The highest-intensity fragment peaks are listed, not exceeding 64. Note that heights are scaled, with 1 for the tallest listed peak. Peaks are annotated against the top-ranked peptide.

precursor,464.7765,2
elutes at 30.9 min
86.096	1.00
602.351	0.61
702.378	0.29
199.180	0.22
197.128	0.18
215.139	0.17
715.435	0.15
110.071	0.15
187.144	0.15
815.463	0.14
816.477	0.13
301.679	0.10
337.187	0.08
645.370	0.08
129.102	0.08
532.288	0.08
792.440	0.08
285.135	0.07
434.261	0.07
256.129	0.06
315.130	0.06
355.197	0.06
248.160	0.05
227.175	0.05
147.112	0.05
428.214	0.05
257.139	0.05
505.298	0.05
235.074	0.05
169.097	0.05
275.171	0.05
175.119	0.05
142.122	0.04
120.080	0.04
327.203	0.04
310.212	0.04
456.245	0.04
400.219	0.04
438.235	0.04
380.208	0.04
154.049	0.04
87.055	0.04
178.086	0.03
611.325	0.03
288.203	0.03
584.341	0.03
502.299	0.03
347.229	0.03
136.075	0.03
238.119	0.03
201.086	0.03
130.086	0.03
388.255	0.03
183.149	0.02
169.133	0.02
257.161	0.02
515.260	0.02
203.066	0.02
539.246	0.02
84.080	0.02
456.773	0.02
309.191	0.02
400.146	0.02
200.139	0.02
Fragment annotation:
imm K-NH3: 84.080
imm L/I: 86.096
imm N: 87.055
y1-H2O: 129.102
y1-NH3: 130.086
y1: 147.112
a2: 199.180
b2: 227.175
y2-H2O: 257.161
y2: 275.171
internal GE[Methyl]N: 315.130
y3: 388.255
internal LGE[Methyl]N: 428.214
y4: 502.299
y6: 702.378
y7: 815.463
Candidates, best first: {"ILGE[Methyl]NLQK": "fairly high, 90%"}
Modifications: methylation on E4 | Molecular formula: C41H73N11O13 | Calculated monoisotopic mass: 927.5389 Da | Matched intensity: 39% | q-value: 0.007 | Neutral mass: 927.538 Da | Order taken from the database: G3-E4

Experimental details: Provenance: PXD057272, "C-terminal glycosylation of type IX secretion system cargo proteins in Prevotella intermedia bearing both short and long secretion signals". The specimen is from Prevotella intermedia ATCC 25611 = DSM 20706. The peptides result from digestion with trypsin. The instrument was Orbitrap Fusion Lumos.